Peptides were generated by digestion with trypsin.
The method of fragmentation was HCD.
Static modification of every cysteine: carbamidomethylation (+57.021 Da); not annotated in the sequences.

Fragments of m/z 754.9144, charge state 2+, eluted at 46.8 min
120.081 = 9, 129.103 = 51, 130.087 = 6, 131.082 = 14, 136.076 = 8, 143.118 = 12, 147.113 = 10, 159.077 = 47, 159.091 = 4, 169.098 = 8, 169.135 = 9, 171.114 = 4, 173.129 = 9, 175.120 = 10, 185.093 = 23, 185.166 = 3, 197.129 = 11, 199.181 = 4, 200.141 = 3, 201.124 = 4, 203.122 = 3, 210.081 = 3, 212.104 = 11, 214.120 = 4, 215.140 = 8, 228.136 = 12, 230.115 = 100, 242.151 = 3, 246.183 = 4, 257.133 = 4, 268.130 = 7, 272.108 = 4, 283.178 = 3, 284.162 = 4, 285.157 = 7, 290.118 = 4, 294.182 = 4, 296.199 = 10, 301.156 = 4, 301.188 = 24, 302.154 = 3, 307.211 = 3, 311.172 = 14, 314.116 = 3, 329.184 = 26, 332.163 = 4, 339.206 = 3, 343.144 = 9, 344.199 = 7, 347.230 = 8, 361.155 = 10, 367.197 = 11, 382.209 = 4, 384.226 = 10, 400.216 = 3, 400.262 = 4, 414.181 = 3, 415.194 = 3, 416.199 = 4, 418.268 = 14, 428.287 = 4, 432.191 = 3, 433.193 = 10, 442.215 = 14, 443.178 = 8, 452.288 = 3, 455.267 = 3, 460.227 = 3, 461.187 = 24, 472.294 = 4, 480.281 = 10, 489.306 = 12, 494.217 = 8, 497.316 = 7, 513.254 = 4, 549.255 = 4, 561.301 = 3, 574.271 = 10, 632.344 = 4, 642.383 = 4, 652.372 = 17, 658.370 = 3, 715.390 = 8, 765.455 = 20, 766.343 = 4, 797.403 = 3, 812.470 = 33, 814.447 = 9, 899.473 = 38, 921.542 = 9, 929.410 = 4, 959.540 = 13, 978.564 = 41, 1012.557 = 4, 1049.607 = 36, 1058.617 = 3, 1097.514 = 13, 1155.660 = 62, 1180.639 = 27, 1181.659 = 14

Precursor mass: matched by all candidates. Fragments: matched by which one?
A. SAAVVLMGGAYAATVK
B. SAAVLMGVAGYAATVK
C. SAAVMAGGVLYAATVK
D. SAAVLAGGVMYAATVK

SAAVMAGGVLYAATVK, choice C.

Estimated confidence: 99%
Fragment matches:
m/z 230.115: b3+
m/z 129.103: y1-H2O+
m/z 159.077: b2+
m/z 978.564: y10+
m/z 1049.607: y11+
m/z 1180.639: y12+
m/z 329.184: b4+
m/z 301.188: a4+
m/z 765.455: y7+
m/z 652.372: y6+
m/z 442.215: b5-H2O+
m/z 131.082: a2+
m/z 311.172: b4-H2O+
m/z 418.268: y4+
m/z 489.306: y5+
m/z 143.118: internal AV-CO
m/z 212.104: b3-H2O+
m/z 147.113: y1+
m/z 921.542: y9+
m/z 173.129: internal TV-CO
m/z 347.230: y3+
m/z 136.076: immonium Y
m/z 285.157: internal AGGV
m/z 130.087: y1-NH3+
m/z 201.124: internal TV
m/z 400.262: y4-H2O+
m/z 214.120: internal GGV
m/z 513.254: b6-H2O+
m/z 171.114: internal AV
m/z 246.183: y2+
m/z 242.151: internal AAV
m/z 460.227: b5+
m/z 302.154: internal AVM